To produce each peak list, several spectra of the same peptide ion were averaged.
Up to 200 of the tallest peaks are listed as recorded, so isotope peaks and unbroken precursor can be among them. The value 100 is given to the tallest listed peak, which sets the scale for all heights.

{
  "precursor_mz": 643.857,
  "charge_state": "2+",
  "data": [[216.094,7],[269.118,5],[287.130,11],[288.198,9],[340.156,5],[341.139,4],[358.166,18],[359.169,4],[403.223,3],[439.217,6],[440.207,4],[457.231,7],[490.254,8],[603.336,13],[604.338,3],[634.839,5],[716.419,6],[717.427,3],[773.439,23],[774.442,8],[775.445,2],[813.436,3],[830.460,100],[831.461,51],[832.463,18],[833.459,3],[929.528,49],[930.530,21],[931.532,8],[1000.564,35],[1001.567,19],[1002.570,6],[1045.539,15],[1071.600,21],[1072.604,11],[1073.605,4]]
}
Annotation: y2 +LR = 288.198, y3 +D = 403.223, y4 +S = 490.254, y5 +L = 603.336, y6 +L = 716.419, y7 +G = 773.439, y8 +G = 830.460, y9 +V = 929.528, y10 +A = 1000.564, y11 +A = 1071.600, b2 +NT = 216.094, b3 +A = 287.130, b4 +A = 358.166, b5 +V = 457.231, y8-NH3 = 813.436, b3-H2O = 269.118, b4-H2O = 340.156, b4-NH3 = 341.139, b5-NH3 = 440.207, precursor-H2O++ = 634.839, b4 13C = 359.169, y5 13C = 604.338, y6 13C = 717.427, y7 13C = 774.442, y7 13C2 = 775.445, y8 13C = 831.461, y8 13C2 = 832.463, y8 13C3 = 833.459, y9 13C = 930.530, y9 13C2 = 931.532, y10 13C = 1001.567, y10 13C2 = 1002.570, y11 13C = 1072.604, y11 13C2 = 1073.605
Best match: NTAAVGGLLSDLR
Probability: 99%
Other candidates: nothing close
Modified residues: none
Formula: C54H95N17O19
Share of listed intensity explained: 96%
Residues the ladder does not order: N1-T2, L12-R13

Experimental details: Species sampled: Zea mays. Tandem mass spectra were obtained by CID.